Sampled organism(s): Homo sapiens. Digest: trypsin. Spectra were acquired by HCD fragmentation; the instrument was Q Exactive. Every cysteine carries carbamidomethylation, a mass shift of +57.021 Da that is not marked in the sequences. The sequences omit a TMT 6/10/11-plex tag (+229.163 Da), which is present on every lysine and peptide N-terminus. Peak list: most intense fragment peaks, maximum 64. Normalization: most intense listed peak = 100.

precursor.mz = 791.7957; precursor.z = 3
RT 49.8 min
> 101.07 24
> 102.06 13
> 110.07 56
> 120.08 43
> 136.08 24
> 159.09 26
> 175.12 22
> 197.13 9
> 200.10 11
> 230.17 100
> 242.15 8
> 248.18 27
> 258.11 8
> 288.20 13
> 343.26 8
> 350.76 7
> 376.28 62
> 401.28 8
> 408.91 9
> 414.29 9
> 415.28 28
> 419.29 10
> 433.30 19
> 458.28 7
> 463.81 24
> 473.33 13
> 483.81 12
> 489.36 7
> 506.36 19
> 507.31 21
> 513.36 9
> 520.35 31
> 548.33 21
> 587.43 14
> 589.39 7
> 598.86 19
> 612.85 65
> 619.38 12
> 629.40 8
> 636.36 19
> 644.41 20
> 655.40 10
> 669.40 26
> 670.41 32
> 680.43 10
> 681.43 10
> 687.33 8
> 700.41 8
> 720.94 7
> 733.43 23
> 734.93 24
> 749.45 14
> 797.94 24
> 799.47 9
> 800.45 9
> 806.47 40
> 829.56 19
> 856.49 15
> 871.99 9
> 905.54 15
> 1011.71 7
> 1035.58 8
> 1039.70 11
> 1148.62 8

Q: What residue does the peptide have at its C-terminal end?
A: Lysine, written K.

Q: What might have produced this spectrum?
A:
1. KLEPIWNEVGLEMK (confidence 0.90)

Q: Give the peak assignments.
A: 376.28 y1; 507.31 y2; 636.36 y3; 749.45 y4; 806.47 y5; 905.54 y6; 1148.62 y8; 587.43 b1; 350.76 b2^2; 829.56 b3; 415.28 b3^2; 463.81 b4^2; 1039.70 b5; 520.35 b5^2; 670.41 b7^2; 734.93 b8^2; 102.06 immonium E; 159.09 immonium W; 230.17 whole tag

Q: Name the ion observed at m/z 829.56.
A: The m/z 829.56 peak is b3, meaning the first 3 residues (KLE), charge 1+.

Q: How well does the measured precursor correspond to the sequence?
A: A theoretical m/z of 791.7988 puts the error at -3.9 ppm.

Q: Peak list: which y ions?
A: y1, y2, y3, y4, y5, y6 and y8.

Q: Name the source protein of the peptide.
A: Protein disulfide-isomerase TMX3 (TMX3, Q96JJ7), residues 58 to 71.